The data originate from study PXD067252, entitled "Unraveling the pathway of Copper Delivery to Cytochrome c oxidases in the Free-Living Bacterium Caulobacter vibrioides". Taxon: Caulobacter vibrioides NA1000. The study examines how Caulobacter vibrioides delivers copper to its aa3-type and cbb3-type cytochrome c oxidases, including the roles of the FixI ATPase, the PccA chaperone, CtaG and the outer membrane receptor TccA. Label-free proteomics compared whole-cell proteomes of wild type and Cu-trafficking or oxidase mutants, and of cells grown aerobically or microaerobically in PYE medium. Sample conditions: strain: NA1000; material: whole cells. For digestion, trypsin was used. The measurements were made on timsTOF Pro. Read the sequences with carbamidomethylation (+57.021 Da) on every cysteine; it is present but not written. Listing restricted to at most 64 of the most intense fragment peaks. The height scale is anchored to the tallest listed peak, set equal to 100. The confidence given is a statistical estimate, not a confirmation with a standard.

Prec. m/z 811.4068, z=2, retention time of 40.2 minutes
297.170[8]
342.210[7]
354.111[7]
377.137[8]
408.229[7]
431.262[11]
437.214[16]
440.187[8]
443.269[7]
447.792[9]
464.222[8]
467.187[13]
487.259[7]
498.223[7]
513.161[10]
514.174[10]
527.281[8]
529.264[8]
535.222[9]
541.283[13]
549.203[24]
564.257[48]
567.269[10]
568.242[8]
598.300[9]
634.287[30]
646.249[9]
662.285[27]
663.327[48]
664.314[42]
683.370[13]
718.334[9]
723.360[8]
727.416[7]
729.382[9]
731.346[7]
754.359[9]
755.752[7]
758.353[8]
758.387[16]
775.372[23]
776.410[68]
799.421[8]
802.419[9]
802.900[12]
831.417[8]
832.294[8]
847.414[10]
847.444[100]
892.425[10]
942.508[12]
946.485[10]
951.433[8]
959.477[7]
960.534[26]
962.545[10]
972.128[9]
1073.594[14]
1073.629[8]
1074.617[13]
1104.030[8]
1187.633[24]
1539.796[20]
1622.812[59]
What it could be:
- M[+15.9949]TGQDLLALVQTCR - 90%
Modified residues: oxidation on M1
Molecular formula: C66H116N20O23S2
Observed mass: 1620.799 Da
Peak annotations: 549.203 = b5; 564.257 = y4; 634.287 = a6; 662.285 = b6; 663.327 = y5; 729.382 = y13-NH3²⁺; 758.353 = b7-NH3; 758.387 = y6-H2O; 775.372 = b7; 776.410 = y6; 802.900 = prec-NH3²⁺; 847.444 = y7; 942.508 = y8-H2O; 959.477 = b9; 960.534 = y8; 1073.629 = y9